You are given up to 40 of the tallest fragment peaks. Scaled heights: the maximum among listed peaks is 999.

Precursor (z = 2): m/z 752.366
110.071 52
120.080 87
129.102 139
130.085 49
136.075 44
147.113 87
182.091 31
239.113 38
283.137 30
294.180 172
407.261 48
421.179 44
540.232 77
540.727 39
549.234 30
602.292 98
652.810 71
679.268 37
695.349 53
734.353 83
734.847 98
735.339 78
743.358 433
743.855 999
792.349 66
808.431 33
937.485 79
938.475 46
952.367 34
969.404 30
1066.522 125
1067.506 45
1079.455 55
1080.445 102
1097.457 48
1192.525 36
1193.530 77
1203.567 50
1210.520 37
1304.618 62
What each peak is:
y1 147.113
y2 294.180
y3 407.261
y5 695.349
y6 808.431
y7 937.485
y8 1066.522
y9 1203.567
y9^2 602.292
y10 1304.618
y10^2 652.810
b8 969.404
b9 1097.457
b9^2 549.234
b10 1210.520
y1-18 129.102
y1-17 130.085
b2-18 182.091
b3-18 283.137
b4-17 421.179
b6-17 679.268
b7-17 792.349
b8-17 952.367
b9-18 1079.455
b9-17 1080.445
b9-18^2 540.232
b9-17^2 540.727
b10-18 1192.525
b10-17 1193.530
precursor-18^2 743.358
precursor-17^2 743.855
internal TH 239.113
imm(H) 110.071
imm(F) 120.080
Peptide: QATHEEIC(cam)QIFK [very strong]
Monoisotopic mass: 1502.7188 Da
Share of listed intensity explained: 90%
Bond coverage: 10 of 11
Neutral mass: 1502.717 Da
Order not shown by the fragments: Q1-A2

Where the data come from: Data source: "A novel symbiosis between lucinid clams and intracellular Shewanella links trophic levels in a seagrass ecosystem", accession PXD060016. Proteins were cut into peptides with trypsin. Recorded with HCD fragmentation (instrument: Q Exactive HF).